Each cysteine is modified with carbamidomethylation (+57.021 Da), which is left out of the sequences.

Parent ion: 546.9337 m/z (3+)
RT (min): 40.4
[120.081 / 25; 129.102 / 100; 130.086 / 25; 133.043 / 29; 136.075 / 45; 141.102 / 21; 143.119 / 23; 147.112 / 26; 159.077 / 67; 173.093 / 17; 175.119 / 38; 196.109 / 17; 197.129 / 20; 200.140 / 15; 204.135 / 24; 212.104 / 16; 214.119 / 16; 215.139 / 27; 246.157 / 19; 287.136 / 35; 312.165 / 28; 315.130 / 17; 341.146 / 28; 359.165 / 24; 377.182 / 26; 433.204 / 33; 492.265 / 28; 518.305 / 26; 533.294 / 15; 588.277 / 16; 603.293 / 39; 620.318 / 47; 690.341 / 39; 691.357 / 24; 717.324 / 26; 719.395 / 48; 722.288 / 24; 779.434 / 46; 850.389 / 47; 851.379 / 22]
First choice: (fo)-KNYELLCGDNTRK, 35%; K(fo)NYELLCGDNTRK, 5%
Localization is not certain.
Observed mass: 1637.779 Da
Ion assignments, assuming the first: 129.102: a1, 130.086: y1-NH3, 133.043: immonium C(cam), 136.075: b2 2+, 147.112: y1, 518.305: y4, 603.293: y10 2+, 690.341: y6, 850.389: y7

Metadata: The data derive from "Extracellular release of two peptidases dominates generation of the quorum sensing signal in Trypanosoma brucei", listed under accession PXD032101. This one is from Trypanosoma brucei. Parasites incubated 2 h in serum-free Creek's Minimal Medium; supernatant acetone-precipitated, short SDS-PAGE, in-gel trypsin digestion; nano-HPLC (Acclaim PepMap 50 cm) on Q Exactive, 90 min gradient, MASCOT search. Sample details: material: culture supernatant (released proteins); medium: Creek's Minimal Medium without serum; time: stumpy form; extract: acetone-precipitated protein, in-gel trypsin digest. Protease used: trypsin. Measurements were performed with Q Exactive as the instrument.